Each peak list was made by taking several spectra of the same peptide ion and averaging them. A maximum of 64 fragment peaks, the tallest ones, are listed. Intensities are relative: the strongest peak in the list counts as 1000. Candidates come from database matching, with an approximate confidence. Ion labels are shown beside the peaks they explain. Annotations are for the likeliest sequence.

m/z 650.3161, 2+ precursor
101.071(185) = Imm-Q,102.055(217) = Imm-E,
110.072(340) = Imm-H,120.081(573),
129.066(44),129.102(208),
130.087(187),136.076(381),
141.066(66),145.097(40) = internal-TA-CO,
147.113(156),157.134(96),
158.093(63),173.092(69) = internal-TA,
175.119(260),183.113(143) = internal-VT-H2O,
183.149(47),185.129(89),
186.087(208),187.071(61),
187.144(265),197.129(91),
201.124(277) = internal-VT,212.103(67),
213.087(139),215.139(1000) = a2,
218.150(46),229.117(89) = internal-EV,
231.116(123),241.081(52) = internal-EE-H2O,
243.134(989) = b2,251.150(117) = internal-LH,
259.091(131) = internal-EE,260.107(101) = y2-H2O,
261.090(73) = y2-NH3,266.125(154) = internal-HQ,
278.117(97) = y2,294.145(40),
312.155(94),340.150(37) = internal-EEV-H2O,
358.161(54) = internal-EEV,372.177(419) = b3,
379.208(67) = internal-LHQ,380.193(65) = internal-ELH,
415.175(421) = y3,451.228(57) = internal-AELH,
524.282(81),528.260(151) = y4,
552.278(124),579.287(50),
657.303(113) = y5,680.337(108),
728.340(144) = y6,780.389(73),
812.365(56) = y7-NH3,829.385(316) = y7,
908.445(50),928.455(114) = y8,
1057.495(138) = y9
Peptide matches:
1) LEEVTAELHQM (confidence 0.99)
Chemical formula: C55H90N14O20S
Calculated mass: 1298.6177 Da
Cleavages seen: 8 of 10

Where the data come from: The sample material stems from Escherichia coli. Frag. method: HCD.